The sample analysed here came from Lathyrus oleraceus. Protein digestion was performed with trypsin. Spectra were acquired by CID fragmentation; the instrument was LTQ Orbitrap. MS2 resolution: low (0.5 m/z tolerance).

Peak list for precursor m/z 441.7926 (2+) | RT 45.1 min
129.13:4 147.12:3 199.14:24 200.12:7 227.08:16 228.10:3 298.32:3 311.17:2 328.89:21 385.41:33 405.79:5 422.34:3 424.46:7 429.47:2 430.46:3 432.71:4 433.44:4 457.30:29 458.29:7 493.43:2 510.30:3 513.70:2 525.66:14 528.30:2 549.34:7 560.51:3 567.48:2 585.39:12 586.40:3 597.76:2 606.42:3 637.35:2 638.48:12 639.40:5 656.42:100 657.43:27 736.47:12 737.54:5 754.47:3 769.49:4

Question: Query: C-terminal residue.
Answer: Lysine (K)

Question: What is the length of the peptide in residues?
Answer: Peptide length = 8 residues.

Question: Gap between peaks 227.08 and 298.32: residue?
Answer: Here the gap is 71.24, a match for alanine (A) with its residue mass of 71.04.

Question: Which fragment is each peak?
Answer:
m/z 656.42: y6
m/z 385.41: y7^2
m/z 457.30: y4
m/z 657.43: y6 M+1
m/z 199.14: a2
m/z 328.89: y6^2
m/z 227.08: b2
m/z 585.39: y5
m/z 736.47: b7
m/z 458.29: y4 M+1
m/z 737.54: b7 M+1
m/z 769.49: y7
m/z 129.13: y1-H2O
m/z 586.40: y5 M+1
m/z 147.12: y1
m/z 298.32: b3
m/z 637.35: b6

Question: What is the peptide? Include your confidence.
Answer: {"LLAKPNVK": "99%"}

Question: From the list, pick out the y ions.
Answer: y1, y4, y5, y6 and y7.

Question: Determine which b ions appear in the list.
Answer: b2, b3, b6 and b7.